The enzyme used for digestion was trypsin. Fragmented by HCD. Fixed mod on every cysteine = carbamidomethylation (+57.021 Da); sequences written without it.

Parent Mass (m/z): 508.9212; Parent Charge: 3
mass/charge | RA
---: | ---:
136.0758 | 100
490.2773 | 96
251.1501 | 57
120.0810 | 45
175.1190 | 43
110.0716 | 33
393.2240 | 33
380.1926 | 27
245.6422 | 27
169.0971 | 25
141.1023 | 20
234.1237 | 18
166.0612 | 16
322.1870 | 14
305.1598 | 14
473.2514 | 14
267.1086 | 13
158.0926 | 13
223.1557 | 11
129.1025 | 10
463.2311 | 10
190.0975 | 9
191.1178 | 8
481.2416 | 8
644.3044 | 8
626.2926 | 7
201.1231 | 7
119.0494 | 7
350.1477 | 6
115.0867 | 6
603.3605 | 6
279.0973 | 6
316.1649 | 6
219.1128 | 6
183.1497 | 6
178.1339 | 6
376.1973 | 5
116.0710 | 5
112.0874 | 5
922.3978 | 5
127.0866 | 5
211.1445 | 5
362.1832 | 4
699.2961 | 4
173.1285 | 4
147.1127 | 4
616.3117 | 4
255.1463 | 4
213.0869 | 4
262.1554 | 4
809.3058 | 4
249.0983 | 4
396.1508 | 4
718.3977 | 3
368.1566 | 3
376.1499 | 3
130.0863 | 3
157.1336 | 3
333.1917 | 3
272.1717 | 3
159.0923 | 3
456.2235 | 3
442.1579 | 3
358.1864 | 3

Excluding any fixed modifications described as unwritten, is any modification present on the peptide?
Negative.

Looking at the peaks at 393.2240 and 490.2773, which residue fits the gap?
The difference is 97.0533, which corresponds to proline (P), residue mass 97.0528.

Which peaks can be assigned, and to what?
175.1190 = y1 +R; 322.1870 = y2 +F; 393.2240 = y3 +A; 490.2773 = y4 +P; 245.6422 = y4²⁺; 603.3605 = y5 +I; 251.1501 = b2 +LH; 380.1926 = b3 +E; 481.2416 = b4 +T; 644.3044 = b5 +Y; 922.3978 = b7 +YD; 158.0926 = y1-NH3; 305.1598 = y2-NH3; 376.1973 = y3-NH3; 473.2514 = y4-NH3; 362.1832 = b3-H2O; 463.2311 = b4-H2O; 626.2926 = b5-H2O; 223.1557 = a2; 616.3117 = a5; 141.1023 = internal-PA-CO; 169.0971 = internal-PA; 183.1497 = internal-IP-CO; 191.1178 = internal-AF-CO; 211.1445 = internal-IP; 219.1128 = internal-AF; 249.0983 = internal-HE-H2O; 267.1086 = internal-HE; 279.0973 = internal-YD; 316.1649 = internal-PAF; 350.1477 = internal-HET-H2O; 368.1566 = internal-HET; 442.1579 = internal-YYD; 110.0716 = imm(H); 112.0874 = imm(R-NH3); 120.0810 = imm(F); 136.0758 = imm(Y)

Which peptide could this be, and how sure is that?
* LHETYYDIPAFR | 0.99